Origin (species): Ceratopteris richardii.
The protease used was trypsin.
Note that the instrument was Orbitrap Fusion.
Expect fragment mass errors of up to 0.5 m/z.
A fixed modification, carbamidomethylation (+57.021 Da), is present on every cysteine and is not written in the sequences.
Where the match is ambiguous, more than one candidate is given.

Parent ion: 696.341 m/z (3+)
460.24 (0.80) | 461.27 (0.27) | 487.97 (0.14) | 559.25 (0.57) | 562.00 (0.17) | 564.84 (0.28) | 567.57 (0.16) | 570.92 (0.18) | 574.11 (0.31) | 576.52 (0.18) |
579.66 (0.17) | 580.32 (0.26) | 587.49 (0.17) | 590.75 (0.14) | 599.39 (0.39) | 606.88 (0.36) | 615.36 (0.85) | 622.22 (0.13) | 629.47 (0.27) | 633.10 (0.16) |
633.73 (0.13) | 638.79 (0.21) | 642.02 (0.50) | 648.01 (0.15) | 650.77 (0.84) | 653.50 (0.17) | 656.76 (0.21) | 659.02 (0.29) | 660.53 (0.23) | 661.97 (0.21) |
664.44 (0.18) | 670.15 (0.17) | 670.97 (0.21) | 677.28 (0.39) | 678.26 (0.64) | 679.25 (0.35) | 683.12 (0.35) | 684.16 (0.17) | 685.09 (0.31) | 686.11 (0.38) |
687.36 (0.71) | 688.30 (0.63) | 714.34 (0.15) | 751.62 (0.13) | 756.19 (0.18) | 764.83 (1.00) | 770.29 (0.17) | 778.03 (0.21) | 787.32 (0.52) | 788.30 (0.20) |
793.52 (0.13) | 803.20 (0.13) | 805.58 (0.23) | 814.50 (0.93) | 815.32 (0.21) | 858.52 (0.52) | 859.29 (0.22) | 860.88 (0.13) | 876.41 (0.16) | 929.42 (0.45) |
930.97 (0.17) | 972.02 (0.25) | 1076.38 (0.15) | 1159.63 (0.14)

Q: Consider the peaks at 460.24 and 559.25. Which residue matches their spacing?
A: Observed difference: 99.01. Matching residue: valine (V). Residue mass: 99.07.

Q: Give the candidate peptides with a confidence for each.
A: SNRPLDEQSMAAVEVPSEK [confident, 99%]

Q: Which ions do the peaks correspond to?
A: 764.83 = b14++, 814.50 = b15++, 615.36 = b11++, 650.77 = b12++, 460.24 = y4, 688.30 = y6, 559.25 = y5, 787.32 = y7, 858.52 = y8, 929.42 = y9, 574.11 = y11++, 461.27 = y4 iso1, 638.79 = y12++, 788.30 = y7 iso1, 770.29 = y7-NH3, 579.66 = b10++

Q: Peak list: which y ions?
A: y4, y5, y6, y7, y8, y9, y11 and y12.